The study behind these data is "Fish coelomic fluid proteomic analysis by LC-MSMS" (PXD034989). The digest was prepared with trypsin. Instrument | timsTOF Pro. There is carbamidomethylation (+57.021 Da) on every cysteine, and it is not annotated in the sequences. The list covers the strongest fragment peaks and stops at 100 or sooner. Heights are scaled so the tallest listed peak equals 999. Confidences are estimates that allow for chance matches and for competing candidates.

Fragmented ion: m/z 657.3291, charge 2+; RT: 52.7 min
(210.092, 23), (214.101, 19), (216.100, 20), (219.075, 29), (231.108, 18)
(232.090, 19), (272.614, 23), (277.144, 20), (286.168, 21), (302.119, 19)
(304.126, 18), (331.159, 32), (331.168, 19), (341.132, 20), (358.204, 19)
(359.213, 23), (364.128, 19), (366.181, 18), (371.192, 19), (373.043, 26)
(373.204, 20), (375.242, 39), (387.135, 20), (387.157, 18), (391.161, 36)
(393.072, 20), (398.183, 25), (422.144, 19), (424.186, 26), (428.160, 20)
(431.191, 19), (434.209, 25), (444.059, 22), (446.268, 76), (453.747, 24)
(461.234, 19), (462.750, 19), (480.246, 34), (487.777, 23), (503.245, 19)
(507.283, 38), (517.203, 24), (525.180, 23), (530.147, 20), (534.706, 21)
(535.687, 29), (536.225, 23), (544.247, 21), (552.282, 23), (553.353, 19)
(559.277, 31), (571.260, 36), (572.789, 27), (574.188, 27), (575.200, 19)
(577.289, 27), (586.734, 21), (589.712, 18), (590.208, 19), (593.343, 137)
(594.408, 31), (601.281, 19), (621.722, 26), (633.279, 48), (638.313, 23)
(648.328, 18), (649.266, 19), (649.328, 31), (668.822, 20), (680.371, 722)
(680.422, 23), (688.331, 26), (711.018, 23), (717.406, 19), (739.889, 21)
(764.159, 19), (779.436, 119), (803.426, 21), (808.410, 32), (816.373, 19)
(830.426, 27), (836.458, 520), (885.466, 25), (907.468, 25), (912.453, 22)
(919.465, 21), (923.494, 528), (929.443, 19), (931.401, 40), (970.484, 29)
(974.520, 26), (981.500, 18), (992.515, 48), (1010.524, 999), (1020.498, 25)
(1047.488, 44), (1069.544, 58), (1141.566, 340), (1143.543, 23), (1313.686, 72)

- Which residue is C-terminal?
  Arginine, symbol R.

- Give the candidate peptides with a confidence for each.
  TAMSSGVSFASLR
Posterior probability: 99%

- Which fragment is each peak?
    232.090 internal SSG
  331.159 internal SSGV
  358.204 y3-NH3
  375.242 y3
  391.161 b4
  446.268 y4
  517.203 b6-H2O
  593.343 y5
  648.328 parent-H2O++
  680.371 y6
  779.436 y7
  836.458 y8
  923.494 y9
  992.515 y10-H2O
  1010.524 y10
  1141.566 y11

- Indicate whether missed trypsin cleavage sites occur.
  The peptide contains none.

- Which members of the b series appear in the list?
  b4.

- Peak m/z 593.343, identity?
  m/z 593.343 is y5: the last 5 residues (FASLR), charge 1+.

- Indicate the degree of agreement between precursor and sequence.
  Using the theoretical m/z of 657.3295, one obtains an error of -0.7 ppm.